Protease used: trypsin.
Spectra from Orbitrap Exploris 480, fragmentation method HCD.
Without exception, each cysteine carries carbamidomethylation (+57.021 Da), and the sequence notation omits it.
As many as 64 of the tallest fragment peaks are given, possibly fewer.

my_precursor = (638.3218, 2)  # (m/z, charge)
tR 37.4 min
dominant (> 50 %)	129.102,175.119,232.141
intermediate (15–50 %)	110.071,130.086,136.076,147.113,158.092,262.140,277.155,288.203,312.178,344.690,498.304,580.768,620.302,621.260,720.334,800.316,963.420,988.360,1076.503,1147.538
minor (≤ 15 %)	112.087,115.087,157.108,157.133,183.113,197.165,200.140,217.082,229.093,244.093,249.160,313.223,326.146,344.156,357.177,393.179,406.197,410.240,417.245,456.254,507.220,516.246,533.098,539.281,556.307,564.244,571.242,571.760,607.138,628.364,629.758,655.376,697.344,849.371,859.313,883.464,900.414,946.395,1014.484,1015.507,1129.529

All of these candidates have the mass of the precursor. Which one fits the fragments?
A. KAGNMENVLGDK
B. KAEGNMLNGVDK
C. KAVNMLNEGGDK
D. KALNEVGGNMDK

D - KALNEVGGNMDK.

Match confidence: confident, 99%
Peaks accounted for:
y1-H2O: 129.102
y1-NH3: 130.086
y1: 147.113
b2-NH3: 183.113
b2: 200.140
internal GGN: 229.093
y2: 262.140
b3: 313.223
internal LNE: 357.177
y3: 393.179
b4-NH3: 410.240
y4: 507.220
b5-NH3: 539.281
b5: 556.307
y5: 564.244
y6: 621.260
b6: 655.376
y7: 720.334
y8: 849.371
b9: 883.464
y9-NH3: 946.395
y9: 963.420
y10: 1076.503
b11: 1129.529
y11: 1147.538